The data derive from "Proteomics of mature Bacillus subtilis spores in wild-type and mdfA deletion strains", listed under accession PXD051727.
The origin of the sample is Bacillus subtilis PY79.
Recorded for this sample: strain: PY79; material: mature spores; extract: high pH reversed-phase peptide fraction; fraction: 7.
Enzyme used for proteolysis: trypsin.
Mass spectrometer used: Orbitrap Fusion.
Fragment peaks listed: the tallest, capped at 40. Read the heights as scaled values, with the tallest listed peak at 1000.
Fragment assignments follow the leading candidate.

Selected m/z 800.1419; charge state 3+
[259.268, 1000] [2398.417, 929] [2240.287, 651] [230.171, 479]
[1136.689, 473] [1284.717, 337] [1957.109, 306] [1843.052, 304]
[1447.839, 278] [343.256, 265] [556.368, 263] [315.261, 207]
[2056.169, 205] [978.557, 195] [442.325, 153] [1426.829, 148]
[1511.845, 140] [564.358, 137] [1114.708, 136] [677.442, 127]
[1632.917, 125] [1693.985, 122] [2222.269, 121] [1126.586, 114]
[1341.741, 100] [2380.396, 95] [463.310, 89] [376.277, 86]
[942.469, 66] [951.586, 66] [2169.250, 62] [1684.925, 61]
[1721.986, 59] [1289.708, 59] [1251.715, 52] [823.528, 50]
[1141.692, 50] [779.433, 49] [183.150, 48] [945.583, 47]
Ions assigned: prec 2398.417 | cleaved tag 230.171 | b10 1284.717 | y17 1957.109 | y16 1843.052 | y12 1447.839 | b1 343.256 | b3 556.368 | a1 315.261 | y18 2056.169 | b2 442.325 | b13 1511.845 | y3 564.358 | y9 1114.708 | y4 677.442 | y14 1632.917 | a15 1693.985 | b11 1341.741 | y2 463.310 | y1 376.277 | b7 951.586 | b15 1721.986 | y10 1251.715 | b6 823.528
Sequence: [TMT6plex]-IVNPLGQPVDGLGPILTSK[TMT6plex] + a sodium ion in place of a proton (+21.982 Da) (site open), probable, 90%
Source protein: ATP synthase subunit alpha (atpA, P37808); Location: 107-125